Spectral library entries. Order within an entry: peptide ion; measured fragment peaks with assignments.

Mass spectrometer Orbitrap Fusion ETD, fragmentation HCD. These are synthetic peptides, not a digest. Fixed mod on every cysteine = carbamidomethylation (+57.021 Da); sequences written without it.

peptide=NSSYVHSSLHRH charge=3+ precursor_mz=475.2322
103.48 609
110.07 9067 (H immonium)
116.49 815
129.10 1021
129.25 808
130.20 775
136.08 2173 (Y immonium)
156.08 2355 (y1)
157.06 1268
173.22 1068
174.09 4363 (a2)
178.21 1685
178.22 2047
202.08 1777 (b2)
226.84 1085
239.11 1371
425.54 1357
428.22 1248 (y7-H2O(2+))
437.23 6543 (y7(2+))
441.69 1146
449.88 6274
457.88 4502
464.21 1920
469.23 1613 (precursor-H2O(3+))
469.56 2181 (precursor-NH3(3+))
470.37 1517
486.76 5166 (y8(2+))
568.29 1803 (y9(2+))
611.80 10000 (y10(2+))
649.35 1357 (y5)
655.32 4744 (y11(2+))
655.83 5049 (y11(2+) M+1)
660.31 1469
736.39 5024 (y6)
873.44 1849 (y7)
Match confidence: confident

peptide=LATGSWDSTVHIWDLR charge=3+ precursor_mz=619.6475
110.07 2921 (H immonium)
120.08 3114
129.10 1876
130.09 436
136.08 1724
141.10 371
143.12 952
147.11 592
147.41 369
147.42 582
147.43 396
157.13 4534 (a2)
159.08 1023 (TG internal)
159.09 2100 (W immonium)
173.09 463 (AT internal)
173.13 332 (TV-CO internal)
175.12 1329 (y1)
178.22 915
183.11 368 (TV-H2O internal)
183.15 1166
185.13 4650 (b2)
199.18 393
201.12 1449 (TV internal)
215.14 378
229.12 433 (DL internal)
242.15 366
243.13 341
251.15 393 (HI internal)
258.14 332
261.16 398
283.14 535
288.20 10000 (y2)
288.24 442
420.23 624 (y6(2+))
552.27 1281
558.61 411
563.30 335
563.80 1882 (y9(2+))
564.30 359 (y9(2+) M+1)
575.95 1457
585.31 352
589.31 3299 (y4)
591.31 368
599.30 516
601.31 3087
613.64 1102 (precursor-H2O(3+))
621.31 2198 (y10(2+))
702.39 2814 (y5)
714.36 2841 (y11(2+))
743.36 367
757.87 2835 (y12(2+))
768.38 456
786.38 4257 (y13(2+))
827.91 926 (y14-H2O(2+))
836.91 5812 (y14(2+))
839.45 4446 (y6)
872.43 1591 (y15(2+))
926.46 347
927.45 606
938.53 1365 (y7)
1039.57 567 (y8)
1126.60 1441 (y9)
1241.64 1013 (y10)
1385.63 479
Match confidence: confident

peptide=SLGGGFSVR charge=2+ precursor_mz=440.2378
101.07 163
102.05 105
104.05 141
110.07 1481
120.08 3225 (F immonium)
129.10 961
130.09 184
134.04 189
136.08 934
143.12 106 (LG-CO internal)
147.11 742
156.08 477
157.13 180
169.13 396
171.11 138 (LG internal)
173.11 229
173.13 8091 (a2)
173.15 101
175.12 845 (y1)
178.22 135
179.05 111
183.11 131 (b2-H2O)
183.15 687
185.13 143
197.13 167
201.12 1583 (b2)
211.14 232
217.13 446
224.28 121
232.28 104
233.16 136
235.12 584
244.16 171
245.13 143
251.15 149
256.16 134
258.15 116 (b3)
260.20 142
274.19 144 (y2)
344.19 141 (y3-NH3)
361.22 239 (y3)
366.19 1116
508.29 239 (y4)
535.26 207
546.29 232
565.31 262 (y5)
580.29 137
581.29 195
619.32 119
622.32 992 (y6)
634.32 694
662.32 170 (y7-NH3)
668.33 160
679.21 170
679.35 10000 (y7)
731.38 657
771.07 134
781.42 136
Match confidence: confident